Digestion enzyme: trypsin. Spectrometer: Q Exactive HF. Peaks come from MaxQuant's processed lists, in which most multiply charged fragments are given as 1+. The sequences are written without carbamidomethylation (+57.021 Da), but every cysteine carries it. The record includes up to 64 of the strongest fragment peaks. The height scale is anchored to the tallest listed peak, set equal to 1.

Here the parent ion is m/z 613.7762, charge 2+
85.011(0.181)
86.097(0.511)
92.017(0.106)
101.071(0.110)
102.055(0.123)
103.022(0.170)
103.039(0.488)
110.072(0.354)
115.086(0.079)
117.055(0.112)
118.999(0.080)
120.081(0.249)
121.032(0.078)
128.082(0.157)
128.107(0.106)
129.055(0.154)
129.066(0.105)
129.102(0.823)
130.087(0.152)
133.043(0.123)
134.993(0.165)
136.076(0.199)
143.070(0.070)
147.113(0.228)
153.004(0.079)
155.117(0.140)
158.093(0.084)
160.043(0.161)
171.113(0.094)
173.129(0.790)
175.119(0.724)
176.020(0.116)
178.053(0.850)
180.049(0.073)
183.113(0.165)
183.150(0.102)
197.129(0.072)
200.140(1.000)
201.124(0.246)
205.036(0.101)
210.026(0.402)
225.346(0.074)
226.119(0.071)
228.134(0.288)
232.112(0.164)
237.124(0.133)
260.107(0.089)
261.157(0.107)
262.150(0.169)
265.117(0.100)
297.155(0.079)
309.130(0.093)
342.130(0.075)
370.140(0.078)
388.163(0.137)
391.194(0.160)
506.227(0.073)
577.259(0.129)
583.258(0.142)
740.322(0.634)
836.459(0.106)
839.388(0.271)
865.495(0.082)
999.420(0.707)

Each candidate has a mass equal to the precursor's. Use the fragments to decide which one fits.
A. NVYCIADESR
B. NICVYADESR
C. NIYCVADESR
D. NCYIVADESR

Answer: B

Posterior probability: 0.99
Assignments:
  200.140 a2
  175.119 y1
  999.420 y8
  740.322 y6
  86.097 imm. L/I
  228.134 b2
  839.388 y7
  136.076 imm. Y
  262.150 y2
  391.194 y3
  388.163 b3
  577.259 y5
  133.043 imm. C(cam)
  102.055 imm. E
  158.093 y1-NH3
  506.227 y4